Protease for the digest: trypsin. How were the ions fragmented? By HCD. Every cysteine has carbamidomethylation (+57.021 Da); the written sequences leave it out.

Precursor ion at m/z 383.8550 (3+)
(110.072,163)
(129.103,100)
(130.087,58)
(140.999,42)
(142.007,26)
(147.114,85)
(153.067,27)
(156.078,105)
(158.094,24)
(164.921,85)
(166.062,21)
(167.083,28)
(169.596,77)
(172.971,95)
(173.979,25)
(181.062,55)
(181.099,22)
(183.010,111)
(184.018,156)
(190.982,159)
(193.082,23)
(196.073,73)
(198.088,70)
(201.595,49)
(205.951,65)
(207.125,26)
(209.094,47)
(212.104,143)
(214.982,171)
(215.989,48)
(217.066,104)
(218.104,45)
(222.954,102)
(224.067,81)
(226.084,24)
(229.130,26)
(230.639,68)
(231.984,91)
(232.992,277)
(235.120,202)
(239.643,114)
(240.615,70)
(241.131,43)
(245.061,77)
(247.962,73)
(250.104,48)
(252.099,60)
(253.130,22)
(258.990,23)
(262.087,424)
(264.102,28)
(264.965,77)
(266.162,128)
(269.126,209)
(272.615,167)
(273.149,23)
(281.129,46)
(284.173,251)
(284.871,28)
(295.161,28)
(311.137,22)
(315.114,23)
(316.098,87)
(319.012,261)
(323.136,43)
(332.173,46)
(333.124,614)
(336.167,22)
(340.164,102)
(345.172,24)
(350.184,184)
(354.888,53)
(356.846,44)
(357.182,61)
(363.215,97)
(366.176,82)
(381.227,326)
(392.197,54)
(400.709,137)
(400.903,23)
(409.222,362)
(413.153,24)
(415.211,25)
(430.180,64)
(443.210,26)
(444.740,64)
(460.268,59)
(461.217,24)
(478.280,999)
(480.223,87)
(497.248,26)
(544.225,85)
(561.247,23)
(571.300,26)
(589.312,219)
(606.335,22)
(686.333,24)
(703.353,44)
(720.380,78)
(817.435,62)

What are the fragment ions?
y1+ 147.114; y2+ 284.173; y3+ 381.227; y4+ 478.280; y4++ 239.643; y5+ 606.335; y6+ 720.380; y7+ 817.435; y7++ 409.222; y7+++ 273.149; y8++ 444.740; b2+ 262.087; b3+ 333.124; b4+ 430.180; b5+ 544.225; y1-H2O+ 129.103; y1-NH3+ 130.087; y2-H2O+ 266.162; y3-H2O+ 363.215; y4-H2O+ 460.268; y5-NH3+ 589.312; y5-NH3++ 295.161; y6-NH3+ 703.353; y7-NH3++ 400.709; b2-CH4SO+ 198.088; b2-NH3+ 245.061; b3-CH4SO+ 269.126; b3-H2O+ 315.114; b3-NH3+ 316.098; b4-CH4SO+ 366.176; b4-NH3+ 413.153; b5-CH4SO+ 480.223; int(PH-CO) 207.125; int(PN) 212.104; int(PH) 235.120; int(PPH) 332.173; int(PNQ) 340.164; imm. H 110.072

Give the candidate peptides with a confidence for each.
M(+15.99)NAPNQPPHK 0.99